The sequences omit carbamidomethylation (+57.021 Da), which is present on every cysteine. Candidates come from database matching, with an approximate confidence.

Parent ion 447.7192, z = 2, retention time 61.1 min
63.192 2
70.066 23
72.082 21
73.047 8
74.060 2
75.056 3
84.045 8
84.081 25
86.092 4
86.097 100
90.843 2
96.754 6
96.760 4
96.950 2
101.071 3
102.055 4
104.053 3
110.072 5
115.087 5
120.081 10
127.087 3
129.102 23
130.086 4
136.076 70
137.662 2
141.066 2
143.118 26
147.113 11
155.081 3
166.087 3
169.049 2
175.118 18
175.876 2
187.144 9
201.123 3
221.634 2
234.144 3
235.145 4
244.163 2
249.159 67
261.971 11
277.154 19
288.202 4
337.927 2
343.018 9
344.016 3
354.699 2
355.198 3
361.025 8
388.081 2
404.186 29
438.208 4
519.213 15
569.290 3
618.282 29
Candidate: LYVDGGDR (95%)
Calculated mass: 893.4243 Da
Bonds covered: 4 of 7
Protein match: Calpain catalytic domain-containing protein (TRIADDRAFT_21543, B3RNL8)
Order not shown by the fragments: L1-Y2, G5-D7
Explained peaks: L/I immonium at 86.097, Y immonium at 136.076, a(2) at 249.159, y(6) at 618.282, y(4) at 404.186, V immonium at 72.082, b(2) at 277.154, y(1) at 175.118, y(5) at 519.213

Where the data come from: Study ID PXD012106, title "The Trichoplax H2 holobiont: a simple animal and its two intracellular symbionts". The sample originates from Trichoplax sp. H2. Sample conditions: material: whole animals. Digestion enzyme: trypsin. Data were collected with HCD fragmentation on Q Exactive.